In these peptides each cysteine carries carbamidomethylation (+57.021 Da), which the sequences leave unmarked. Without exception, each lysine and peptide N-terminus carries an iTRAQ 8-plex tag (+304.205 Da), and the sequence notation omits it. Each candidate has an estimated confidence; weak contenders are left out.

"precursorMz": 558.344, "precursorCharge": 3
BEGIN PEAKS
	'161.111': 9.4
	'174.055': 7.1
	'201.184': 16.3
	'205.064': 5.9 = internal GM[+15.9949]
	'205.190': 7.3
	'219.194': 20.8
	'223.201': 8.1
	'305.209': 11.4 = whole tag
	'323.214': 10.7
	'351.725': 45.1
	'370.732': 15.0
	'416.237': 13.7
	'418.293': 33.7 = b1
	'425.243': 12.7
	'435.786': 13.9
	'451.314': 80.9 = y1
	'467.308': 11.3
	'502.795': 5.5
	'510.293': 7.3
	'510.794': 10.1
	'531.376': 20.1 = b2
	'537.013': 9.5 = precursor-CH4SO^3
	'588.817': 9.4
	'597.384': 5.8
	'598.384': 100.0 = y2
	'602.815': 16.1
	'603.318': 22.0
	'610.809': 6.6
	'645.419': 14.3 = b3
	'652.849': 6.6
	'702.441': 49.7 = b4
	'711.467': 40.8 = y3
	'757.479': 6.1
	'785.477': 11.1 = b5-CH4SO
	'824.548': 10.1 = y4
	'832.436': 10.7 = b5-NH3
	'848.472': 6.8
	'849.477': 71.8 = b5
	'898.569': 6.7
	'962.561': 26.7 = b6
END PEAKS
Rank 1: ILNGM[+15.9949]ILFK (confidence 99%)
Chemical formula: C64[13C]14H133N17[15N]2O18S | Share of listed intensity explained: 62% | Bond coverage: 8 of 8 | Taxon: Phaeodactylum tricornutum | Observed mass: 1672.010 Da | Residues whose order the peaks leave open: none

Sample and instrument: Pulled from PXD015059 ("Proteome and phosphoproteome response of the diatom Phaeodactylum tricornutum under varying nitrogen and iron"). Sample species: Phaeodactylum tricornutum. Sample conditions: material: cells. The proteins underwent trypsin digestion. Instrument used: LTQ Orbitrap Velos.